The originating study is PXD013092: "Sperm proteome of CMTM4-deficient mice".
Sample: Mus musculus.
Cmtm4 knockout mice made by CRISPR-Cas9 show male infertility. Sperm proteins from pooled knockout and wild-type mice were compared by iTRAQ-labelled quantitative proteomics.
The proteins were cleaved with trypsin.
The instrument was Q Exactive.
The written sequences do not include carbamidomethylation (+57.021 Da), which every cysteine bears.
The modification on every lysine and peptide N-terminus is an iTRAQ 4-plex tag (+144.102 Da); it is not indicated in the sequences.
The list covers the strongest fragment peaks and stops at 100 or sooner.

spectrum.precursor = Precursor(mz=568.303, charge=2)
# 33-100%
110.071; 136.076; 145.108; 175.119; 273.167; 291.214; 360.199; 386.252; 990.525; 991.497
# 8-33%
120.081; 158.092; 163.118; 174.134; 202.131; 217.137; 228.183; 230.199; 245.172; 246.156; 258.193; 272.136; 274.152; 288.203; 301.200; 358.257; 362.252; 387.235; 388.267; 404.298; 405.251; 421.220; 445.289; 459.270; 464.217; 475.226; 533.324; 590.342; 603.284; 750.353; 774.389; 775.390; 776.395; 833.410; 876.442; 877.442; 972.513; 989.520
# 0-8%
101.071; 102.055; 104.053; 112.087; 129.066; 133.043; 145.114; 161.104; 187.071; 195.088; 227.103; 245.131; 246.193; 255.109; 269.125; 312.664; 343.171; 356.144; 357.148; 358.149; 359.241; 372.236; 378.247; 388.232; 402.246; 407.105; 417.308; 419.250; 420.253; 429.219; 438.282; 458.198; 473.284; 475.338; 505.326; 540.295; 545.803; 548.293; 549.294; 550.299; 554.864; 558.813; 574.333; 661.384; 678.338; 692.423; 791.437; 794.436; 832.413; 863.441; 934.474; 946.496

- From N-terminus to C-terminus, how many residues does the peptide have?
  10 residues long.

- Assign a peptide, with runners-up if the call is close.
  #1 GALFGAN(deam)ANR (confidence 0.99)

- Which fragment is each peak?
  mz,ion
112.087,Imm-R-NH3
120.081,Imm-F
145.108,intact tag
158.092,y1-NH3
174.134,a1
175.119,y1
202.131,b1
245.172,a2
272.136,y2-NH3
273.167,b2
343.171,y3-NH3
358.257,a3
360.199,y3
386.252,b3
458.198,y4-NH3
475.226,y4
505.326,a4
533.324,b4
590.342,b5
603.284,y6
661.384,b6
750.353,y7
863.441,y8
934.474,y9

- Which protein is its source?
  V-type proton ATPase subunit E 1 (Atp6v1e1, P50518), residues 213 to 222.

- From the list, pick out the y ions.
  y1, y3, y4, y6, y7, y8 and y9.